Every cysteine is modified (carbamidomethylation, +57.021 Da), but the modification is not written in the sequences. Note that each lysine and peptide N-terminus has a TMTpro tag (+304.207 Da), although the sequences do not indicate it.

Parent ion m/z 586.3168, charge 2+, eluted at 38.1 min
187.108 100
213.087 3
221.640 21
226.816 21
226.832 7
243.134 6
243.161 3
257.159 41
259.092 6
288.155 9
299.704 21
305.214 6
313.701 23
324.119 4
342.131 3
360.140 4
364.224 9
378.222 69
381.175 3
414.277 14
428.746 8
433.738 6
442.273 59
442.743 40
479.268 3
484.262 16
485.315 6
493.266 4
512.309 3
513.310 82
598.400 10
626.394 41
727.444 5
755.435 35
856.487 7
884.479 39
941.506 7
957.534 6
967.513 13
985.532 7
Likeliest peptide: HALEETPA
Estimated confidence: near certain
Chemical formula: C45[13C]7H83N11[15N]2O17 | Calculated monoisotopic mass: 1170.6205 Da | Mass error: -1.3 ppm | Share of listed intensity explained: 77% | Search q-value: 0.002 | Precursor neutral mass: 1170.619 Da | Specificity: one end was not made by the enzyme
Identified fragments: 187.108 y2; 288.155 y3; 442.273 b1; 513.310 b2; 626.394 b3; 755.435 b4; 378.222 b4^2+; 884.479 b5; 442.743 b5^2+; 985.532 b6; 493.266 b6^2+; 433.738 b5-H2O^2+; 967.513 b6-H2O; 484.262 b6-H2O^2+; 414.277 a1; 485.315 a2; 598.400 a3; 727.444 a4; 856.487 a5; 957.534 a6; 243.134 int LE; 259.092 int EE; 342.131 int EET-H2O; 360.140 int EET; 305.214 tag ion

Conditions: The enzyme used for digestion was trypsin. Acquisition instrument: Orbitrap Fusion Lumos.